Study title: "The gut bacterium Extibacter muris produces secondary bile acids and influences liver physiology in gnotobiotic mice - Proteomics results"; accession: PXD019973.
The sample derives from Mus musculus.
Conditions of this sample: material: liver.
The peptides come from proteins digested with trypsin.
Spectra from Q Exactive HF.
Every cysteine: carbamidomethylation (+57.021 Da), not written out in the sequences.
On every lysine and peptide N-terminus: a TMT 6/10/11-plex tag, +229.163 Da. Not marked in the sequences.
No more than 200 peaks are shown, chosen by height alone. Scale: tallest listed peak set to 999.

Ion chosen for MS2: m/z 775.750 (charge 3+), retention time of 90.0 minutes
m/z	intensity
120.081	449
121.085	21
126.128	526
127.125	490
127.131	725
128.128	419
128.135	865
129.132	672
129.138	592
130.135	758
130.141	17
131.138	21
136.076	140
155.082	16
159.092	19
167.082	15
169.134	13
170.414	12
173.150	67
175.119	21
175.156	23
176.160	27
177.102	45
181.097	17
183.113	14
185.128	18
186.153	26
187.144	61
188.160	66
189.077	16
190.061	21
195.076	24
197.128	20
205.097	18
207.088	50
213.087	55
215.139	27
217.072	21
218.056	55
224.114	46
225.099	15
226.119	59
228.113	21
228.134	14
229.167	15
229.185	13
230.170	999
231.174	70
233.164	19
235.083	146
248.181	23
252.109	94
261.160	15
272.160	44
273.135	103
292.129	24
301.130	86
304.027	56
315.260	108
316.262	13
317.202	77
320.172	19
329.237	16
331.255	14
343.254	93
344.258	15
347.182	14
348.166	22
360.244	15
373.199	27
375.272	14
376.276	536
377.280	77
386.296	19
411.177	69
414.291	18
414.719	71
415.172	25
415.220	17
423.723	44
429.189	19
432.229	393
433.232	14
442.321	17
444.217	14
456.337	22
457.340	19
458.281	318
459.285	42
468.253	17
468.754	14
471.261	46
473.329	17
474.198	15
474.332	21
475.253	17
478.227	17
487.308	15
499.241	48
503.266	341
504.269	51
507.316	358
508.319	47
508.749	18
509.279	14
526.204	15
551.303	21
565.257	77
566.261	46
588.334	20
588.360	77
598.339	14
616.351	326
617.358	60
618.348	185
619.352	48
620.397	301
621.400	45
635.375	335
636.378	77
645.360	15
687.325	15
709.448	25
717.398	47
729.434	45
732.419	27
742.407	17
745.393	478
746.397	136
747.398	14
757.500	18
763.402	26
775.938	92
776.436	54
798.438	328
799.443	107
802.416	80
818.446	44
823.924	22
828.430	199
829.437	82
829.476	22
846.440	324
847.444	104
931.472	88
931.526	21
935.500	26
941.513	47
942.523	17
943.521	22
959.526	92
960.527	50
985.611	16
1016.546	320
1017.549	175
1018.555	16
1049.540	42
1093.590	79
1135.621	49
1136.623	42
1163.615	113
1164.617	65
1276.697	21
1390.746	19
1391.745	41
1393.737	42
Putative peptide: SDALETLGFLNHYQMK, confident, 99%
PTMs: only the fixed ones | Molecular formula: C99[13C]8H167N23[15N]2O30S | Calculated monoisotopic mass: 2324.2240 Da | Cleavages seen: 15 of 15 | From protein: Heterogeneous nuclear ribonucleoprotein L (Hnrnpl, Q8R081) | Residues: 550-565 | Species: Mus musculus | Measured neutral mass: 2324.228 Da
Fragment ions: 376.276 is y1; 507.316 is y2; 635.375 is y3; 798.438 is y4; 935.500 is y5; 468.253 is y5^2+; 1049.540 is y6; 317.202 is b1; 432.229 is b2; 503.266 is b3; 616.351 is b4; 745.393 is b5; 846.440 is b6; 959.526 is b7; 1016.546 is b8; 1163.615 is b9; 1276.697 is b10; 1390.746 is b11; 618.348 is y3-NH3; 598.339 is b4-H2O; 828.430 is b6-H2O; 941.513 is b7-H2O; 588.360 is a4; 717.398 is a5; 818.446 is a6; 931.526 is a7; 1135.621 is a9; 177.102 is int GF-CO; 185.128 is int AL; 187.144 is int TL-CO; 197.128 is int TL-H2O; 205.097 is int GF; 215.139 is int TL; 224.114 is int NH-CO; 228.134 is int LN; 233.164 is int FL-CO; 252.109 is int NH; 261.160 is int FL; 272.160 is int TLG; 273.135 is int HY-CO; 292.129 is int YQ; 301.130 is int HY; 415.172 is int NHY; 415.220 is int ALET; 429.189 is int HYQ; 120.081 is immonium F; 136.076 is immonium Y; 230.170 is cleaved tag; 126.128 is reporter; 127.125 is reporter; 127.131 is reporter; 128.128 is reporter; 128.135 is reporter; 129.132 is reporter; 129.138 is reporter; 130.135 is reporter; 130.141 is reporter; 131.138 is reporter; 121.085 is immonium F 13C; 231.174 is cleaved tag 13C; 377.280 is y1 13C; 433.232 is b2 13C; 468.754 is y5^2+ 13C; 504.269 is b3 13C; 508.319 is y2 13C; 617.358 is b4 13C; 619.352 is y3-NH3 13C; 636.378 is y3 13C; 746.397 is b5 13C; 747.398 is b5 13C2; 799.443 is y4 13C; 829.437 is b6-H2O 13C; 847.444 is b6 13C; 942.523 is b7-H2O 13C; 960.527 is b7 13C; 1017.549 is b8 13C; 1018.555 is b8 13C2; 1136.623 is a9 13C; 1164.617 is b9 13C